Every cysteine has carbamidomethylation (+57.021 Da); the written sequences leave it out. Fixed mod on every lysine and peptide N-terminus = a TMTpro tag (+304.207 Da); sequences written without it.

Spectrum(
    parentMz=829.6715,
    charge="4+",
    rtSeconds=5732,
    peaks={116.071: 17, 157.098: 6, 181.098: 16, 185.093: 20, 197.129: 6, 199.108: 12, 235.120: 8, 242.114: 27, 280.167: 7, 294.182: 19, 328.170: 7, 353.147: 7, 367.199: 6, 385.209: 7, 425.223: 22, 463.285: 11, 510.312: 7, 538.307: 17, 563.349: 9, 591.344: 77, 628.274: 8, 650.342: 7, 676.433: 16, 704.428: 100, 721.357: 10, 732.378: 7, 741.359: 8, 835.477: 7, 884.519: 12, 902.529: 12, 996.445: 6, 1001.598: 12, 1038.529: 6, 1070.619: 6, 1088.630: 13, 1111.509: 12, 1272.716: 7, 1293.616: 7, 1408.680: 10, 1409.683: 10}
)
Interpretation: GTQLPTVSPSPPVMIPTVPHTEYIEGS[Phospho]P (probable)
Modified residues: phosphorylation on S27 | Chemical formula: C140[13C]7H233N32[15N]2O48PS | Theoretical neutral mass: 3314.6470 Da | Intensity explained: 86% | Bond coverage: 8 of 27 | Protein: Microtubule-associated protein 6 (Map6, Q7TSJ2) | Species: Mus musculus | Measured neutral mass: 3314.657 Da | Stretches of unproven order: G1-T2, P5-T6, P9-S10, P11-S27
Fragment annotation: [(116.071, "y1"), (181.098, "int(PT-H2O)"), (185.093, "y2-H3PO4"), (197.129, "int(PV)"), (199.108, "int(PT)"), (235.120, "int(PH)"), (242.114, "y3-H3PO4"), (294.182, "int(PPV)"), (328.170, "int(PVM)"), (385.209, "int(PTVS)"), (425.223, "int(PPVM)"), (463.285, "b2"), (538.307, "int(PPVMI)"), (563.349, "a3"), (591.344, "b3"), (628.274, "int(PHTEY)"), (676.433, "a4"), (704.428, "b4"), (741.359, "int(PHTEYI)"), (884.519, "b6-H2O"), (902.529, "b6"), (1001.598, "b7"), (1070.619, "b8-H2O"), (1088.630, "b8"), (1111.509, "y10-H3PO4"), (1272.716, "b10"), (1408.680, "y13-H3PO4"), (1409.683, "y13-H3PO4 M+1")]

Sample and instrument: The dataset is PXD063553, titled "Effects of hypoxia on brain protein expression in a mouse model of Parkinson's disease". The analysed material came from Mus musculus. Proteins were proteolysed with trypsin. The spectra were recorded with HCD fragmentation.